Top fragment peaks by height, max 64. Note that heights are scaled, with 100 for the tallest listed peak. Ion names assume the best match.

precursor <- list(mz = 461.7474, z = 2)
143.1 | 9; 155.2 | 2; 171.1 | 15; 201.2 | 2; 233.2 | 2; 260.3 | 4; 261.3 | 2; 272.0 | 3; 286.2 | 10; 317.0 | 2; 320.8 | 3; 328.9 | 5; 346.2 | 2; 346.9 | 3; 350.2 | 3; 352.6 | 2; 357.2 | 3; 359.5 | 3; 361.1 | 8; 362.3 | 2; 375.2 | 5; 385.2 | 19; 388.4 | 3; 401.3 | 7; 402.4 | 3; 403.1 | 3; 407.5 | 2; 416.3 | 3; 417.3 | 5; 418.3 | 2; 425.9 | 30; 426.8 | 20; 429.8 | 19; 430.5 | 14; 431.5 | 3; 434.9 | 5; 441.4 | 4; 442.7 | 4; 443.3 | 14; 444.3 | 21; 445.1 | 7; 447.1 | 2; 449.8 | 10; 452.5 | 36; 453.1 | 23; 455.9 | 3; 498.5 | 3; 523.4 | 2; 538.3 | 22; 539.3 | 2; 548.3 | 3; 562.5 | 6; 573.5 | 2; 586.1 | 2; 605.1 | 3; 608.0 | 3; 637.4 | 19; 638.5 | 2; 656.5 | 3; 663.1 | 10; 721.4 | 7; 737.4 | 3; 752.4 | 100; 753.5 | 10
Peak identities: 260.3 -> y2 +IK, 375.2 -> y3 +D, 538.3 -> y4 +Y, 637.4 -> y5 +V, 752.4 -> y6 +D, 171.1 -> b2 +GI, 286.2 -> b3 +D, 385.2 -> b4 +V, 548.3 -> b5 +Y, 143.1 -> a2, 452.5 -> precursor-H2O^2, 539.3 -> y4 13C, 638.5 -> y5 13C, 753.5 -> y6 13C
Candidate: GIDVYDIK
How sure: 99%
Theoretical neutral mass: 921.4807 Da
Precursor error: -0.5 ppm
Cleavages seen: 5 of 7
Stretches of unproven order: G1-I2, I7-K8

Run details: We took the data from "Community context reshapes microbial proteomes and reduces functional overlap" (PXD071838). The proteins underwent trypsin digestion. Peptides were fragmented with CID. Fragment masses are of low resolution, good to about 0.5 m/z.